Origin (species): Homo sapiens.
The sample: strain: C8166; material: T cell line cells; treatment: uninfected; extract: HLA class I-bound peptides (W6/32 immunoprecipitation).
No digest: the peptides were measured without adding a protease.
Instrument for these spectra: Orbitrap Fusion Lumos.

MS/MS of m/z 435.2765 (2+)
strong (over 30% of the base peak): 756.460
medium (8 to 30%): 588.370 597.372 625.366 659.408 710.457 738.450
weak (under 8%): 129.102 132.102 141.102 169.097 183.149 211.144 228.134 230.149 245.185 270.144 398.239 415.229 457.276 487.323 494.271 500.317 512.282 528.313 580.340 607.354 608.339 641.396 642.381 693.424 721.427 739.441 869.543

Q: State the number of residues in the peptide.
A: Length: 8 residues.

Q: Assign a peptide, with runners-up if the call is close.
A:
#1 LPATKNLL (almost certain, 99%)

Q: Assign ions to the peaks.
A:
132.102 → y1
141.102 → int PA-CO
169.097 → int PA
183.149 → a2
211.144 → b2
228.134 → int NL
230.149 → int TK
245.185 → y2
270.144 → int PAT
398.239 → int PATK
415.229 → int ATKN
457.276 → int TKNL
487.323 → y4
512.282 → int PATKN
588.370 → y5
597.372 → a6
607.354 → b6-H2O
608.339 → b6-NH3
625.366 → b6
641.396 → y6-H2O
642.381 → y6-NH3
659.408 → y6
710.457 → a7
721.427 → b7-NH3
738.450 → b7
756.460 → y7
869.543 → precursor